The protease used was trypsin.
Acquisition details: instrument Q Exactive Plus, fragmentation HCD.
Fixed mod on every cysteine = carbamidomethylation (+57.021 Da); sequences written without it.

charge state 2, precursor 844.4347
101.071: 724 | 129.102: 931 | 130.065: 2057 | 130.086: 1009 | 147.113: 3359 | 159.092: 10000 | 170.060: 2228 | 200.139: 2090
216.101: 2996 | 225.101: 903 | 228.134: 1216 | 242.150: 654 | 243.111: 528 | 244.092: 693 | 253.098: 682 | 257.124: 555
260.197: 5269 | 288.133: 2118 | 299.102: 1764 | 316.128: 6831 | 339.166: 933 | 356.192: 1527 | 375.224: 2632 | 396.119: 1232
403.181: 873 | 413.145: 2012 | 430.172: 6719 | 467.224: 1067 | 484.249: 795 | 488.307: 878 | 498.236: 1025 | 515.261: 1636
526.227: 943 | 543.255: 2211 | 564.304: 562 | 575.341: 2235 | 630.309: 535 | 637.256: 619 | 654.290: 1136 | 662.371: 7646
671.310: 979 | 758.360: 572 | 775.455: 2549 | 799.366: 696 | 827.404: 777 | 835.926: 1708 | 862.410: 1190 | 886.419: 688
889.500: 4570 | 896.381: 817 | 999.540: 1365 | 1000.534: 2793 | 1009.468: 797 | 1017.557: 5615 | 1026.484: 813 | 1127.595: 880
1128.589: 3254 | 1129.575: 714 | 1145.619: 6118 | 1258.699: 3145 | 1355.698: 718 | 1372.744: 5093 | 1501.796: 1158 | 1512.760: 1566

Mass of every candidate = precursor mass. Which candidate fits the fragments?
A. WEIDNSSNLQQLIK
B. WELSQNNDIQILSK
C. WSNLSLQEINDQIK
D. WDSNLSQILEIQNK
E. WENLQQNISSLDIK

Which one? E, WENLQQNISSLDIK.

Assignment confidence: 0.99
Labelled peaks:
147.113,y1
260.197,y2
375.224,y3
488.307,y4
575.341,y5
662.371,y6
775.455,y7
889.500,y8
1017.557,y9
1145.619,y10
1258.699,y11
1372.744,y12
1501.796,y13
316.128,b2
430.172,b3
543.255,b4
671.310,b5
799.366,b6
129.102,y1-H2O
130.086,y1-NH3
999.540,y9-H2O
1000.534,y9-NH3
1127.595,y10-H2O
1128.589,y10-NH3
564.304,y10-H2O^2
413.145,b3-NH3
526.227,b4-NH3
654.290,b5-NH3
896.381,b7-NH3
1009.468,b8-NH3
288.133,a2
515.261,a4
835.926,precursor-NH3^2
200.139,internal NL-CO
228.134,internal NL
242.150,internal LQ
243.111,internal QN
244.092,internal EN
257.124,internal QQ
356.192,internal NLQ
403.181,internal SSLD
484.249,internal NLQQ
101.071,Q immonium
159.092,W immonium